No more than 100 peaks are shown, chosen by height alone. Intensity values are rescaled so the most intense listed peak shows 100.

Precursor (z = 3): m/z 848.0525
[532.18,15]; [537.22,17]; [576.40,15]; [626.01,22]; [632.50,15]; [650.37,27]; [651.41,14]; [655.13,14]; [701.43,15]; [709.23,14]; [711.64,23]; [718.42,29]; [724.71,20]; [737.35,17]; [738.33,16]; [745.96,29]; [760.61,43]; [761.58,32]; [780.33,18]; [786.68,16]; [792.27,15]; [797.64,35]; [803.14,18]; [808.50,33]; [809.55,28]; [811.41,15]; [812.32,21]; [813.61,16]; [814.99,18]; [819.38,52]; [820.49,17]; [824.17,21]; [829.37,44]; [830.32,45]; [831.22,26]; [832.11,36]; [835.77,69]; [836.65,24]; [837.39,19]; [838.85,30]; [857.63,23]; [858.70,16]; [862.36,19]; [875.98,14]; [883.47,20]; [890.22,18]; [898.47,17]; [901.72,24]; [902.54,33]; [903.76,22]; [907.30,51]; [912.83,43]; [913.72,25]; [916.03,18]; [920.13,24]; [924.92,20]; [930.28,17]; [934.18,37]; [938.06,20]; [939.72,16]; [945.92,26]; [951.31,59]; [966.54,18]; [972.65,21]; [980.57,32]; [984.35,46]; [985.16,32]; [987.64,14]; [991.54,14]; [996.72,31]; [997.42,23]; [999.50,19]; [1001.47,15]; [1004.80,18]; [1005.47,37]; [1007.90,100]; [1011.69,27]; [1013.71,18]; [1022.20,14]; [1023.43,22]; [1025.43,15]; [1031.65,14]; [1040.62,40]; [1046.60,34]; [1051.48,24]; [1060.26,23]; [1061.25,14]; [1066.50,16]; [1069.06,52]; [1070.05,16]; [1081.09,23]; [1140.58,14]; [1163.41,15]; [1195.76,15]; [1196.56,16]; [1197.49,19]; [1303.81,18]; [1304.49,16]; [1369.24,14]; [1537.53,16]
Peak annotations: 532.18 -> y4; 718.42 -> y5; 819.38 -> y6; 1005.47 -> y7; 830.32 -> y13 2+; 1023.43 -> y16 2+; 883.47 -> b8; 1046.60 -> b9; 862.36 -> b15 2+; 912.83 -> b16 2+; 760.61 -> b14-H2O 2+; 820.49 -> y6 13C
Match: TPPSNWLSYFEGSAWTWNENR
Confidence in the match: highly likely, 90%
Chemical formula: C117H156N30O35
Precursor mass error: +0.3 ppm
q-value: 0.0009
From protein: alpha-glucosidase (BEMITA_LOCUS5480, A0A9P0CDN9)
Residues: 162-182
Species: Bemisia tabaci
Stretches of unproven order: T1-N5, W6-S8, F10-A14, N18-R21

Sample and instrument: The sample comes from Bemisia tabaci. Sample details: material: whole adult insects; medium: cotton seedlings. Protease: trypsin. Instrument used: LTQ Orbitrap Velos. Expect fragment mass errors of up to 0.5 m/z.